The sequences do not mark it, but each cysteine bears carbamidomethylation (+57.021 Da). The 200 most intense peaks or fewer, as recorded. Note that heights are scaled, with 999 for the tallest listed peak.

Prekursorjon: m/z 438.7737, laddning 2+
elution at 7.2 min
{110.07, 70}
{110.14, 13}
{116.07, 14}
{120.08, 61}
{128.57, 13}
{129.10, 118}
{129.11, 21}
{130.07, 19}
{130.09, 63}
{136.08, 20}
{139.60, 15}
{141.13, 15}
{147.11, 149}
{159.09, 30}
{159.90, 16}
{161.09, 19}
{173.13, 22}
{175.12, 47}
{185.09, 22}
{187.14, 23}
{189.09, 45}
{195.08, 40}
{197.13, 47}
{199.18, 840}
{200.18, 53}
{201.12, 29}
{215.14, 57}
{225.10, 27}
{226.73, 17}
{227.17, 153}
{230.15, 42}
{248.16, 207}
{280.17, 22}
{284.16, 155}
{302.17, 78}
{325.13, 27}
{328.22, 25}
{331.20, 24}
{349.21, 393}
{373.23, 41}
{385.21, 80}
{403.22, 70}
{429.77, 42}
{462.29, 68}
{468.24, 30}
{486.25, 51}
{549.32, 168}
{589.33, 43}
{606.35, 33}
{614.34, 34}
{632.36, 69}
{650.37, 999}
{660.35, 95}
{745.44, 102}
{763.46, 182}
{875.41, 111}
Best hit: LLTSITTK
Match probability: 99%
Close rivals: none close
Calculated monoisotopic mass: 875.5328 Da
Mass error: +0.1 ppm
Matched intensity: 81%
Backbone bonds with an ion: 7 of 7
Measured neutral mass: 875.533 Da
Ion assignments: 147.11 is y1, 248.16 is y2, 349.21 is y3, 462.29 is y4, 549.32 is y5, 650.37 is y6, 763.46 is y7, 227.17 is b2, 328.22 is b3, 129.10 is y1-H2O, 130.09 is y1-NH3, 230.15 is y2-H2O, 331.20 is y3-H2O, 632.36 is y6-H2O, 745.44 is y7-H2O, 373.23 is y7-H2O++, 199.18 is a2, 429.77 is precursor-H2O++, 161.09 is int(TS-CO), 173.13 is int(SI-CO), 187.14 is int(LT-CO), 189.09 is int(TS), 197.13 is int(LT-H2O), 201.12 is int(SI), 215.14 is int(LT), 284.16 is int(LTS-H2O), 302.17 is int(LTS), 403.22 is int(TSIT), 200.18 is a2 isotope

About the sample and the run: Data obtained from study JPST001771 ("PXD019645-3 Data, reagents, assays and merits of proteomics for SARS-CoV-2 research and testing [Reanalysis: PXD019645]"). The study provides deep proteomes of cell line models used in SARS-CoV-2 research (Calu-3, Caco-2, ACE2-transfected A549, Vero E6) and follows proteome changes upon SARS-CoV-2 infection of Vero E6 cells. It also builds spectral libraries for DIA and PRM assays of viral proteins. Enzyme: trypsin. Instrument used: Orbitrap Fusion Lumos.